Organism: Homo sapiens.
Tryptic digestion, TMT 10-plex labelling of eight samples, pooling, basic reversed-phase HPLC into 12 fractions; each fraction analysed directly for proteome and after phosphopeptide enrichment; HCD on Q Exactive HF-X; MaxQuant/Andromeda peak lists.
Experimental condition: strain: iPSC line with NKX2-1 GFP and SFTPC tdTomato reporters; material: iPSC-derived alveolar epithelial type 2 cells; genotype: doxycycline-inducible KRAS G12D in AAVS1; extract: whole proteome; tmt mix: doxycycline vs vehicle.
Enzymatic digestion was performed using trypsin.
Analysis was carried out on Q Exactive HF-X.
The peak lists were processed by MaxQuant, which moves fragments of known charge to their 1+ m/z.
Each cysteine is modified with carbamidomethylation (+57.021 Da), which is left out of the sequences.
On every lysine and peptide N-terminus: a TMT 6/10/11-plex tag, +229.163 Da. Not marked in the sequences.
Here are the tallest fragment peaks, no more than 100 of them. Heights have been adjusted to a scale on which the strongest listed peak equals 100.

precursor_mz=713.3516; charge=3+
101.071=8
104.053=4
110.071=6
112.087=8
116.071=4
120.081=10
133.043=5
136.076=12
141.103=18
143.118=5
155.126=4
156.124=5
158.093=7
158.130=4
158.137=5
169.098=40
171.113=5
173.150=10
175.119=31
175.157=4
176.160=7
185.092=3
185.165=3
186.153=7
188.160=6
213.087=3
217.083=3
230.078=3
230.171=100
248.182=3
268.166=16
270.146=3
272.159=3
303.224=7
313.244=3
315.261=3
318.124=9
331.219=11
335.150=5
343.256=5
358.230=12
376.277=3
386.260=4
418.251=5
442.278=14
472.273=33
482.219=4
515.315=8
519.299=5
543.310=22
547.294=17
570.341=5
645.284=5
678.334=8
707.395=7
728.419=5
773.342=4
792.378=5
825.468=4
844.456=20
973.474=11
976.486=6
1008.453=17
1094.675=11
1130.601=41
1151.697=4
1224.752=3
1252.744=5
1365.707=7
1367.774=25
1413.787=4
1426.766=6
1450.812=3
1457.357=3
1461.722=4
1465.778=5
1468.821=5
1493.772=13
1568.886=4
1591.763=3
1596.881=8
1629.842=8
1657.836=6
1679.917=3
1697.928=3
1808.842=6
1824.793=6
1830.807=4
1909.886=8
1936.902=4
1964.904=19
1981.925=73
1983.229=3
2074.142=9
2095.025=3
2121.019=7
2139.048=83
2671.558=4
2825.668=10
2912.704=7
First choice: TSEMNTDKQYFCR 0.99
Mods: only the fixed ones; Formula: C85[13C]8H146N22[15N]2O29S2; Bonds covered: 11 of 12; From protein: 60S ribosomal export protein NMD3 (NMD3, Q96D46); Location: 350-362
Ions assigned:
mz,ion
230.17,tag ion
1130.60,y6
175.12,y1
1008.45,b7
547.29,b3
1493.77,b9
136.08,Imm-Y
331.22,b1
973.47,b12-H2O++
120.08,Imm-F
318.12,y2-NH3
678.33,b4
112.09,Imm-R-NH3
101.07,Imm-Q
1365.71,b8
303.22,a1
158.09,y1-NH3
792.38,b5
1465.78,a9
519.30,a3
335.15,y2
418.25,b2
645.28,y4
133.04,Imm-C(cam)
104.05,Imm-M
773.34,y5
482.22,y3
1591.76,y10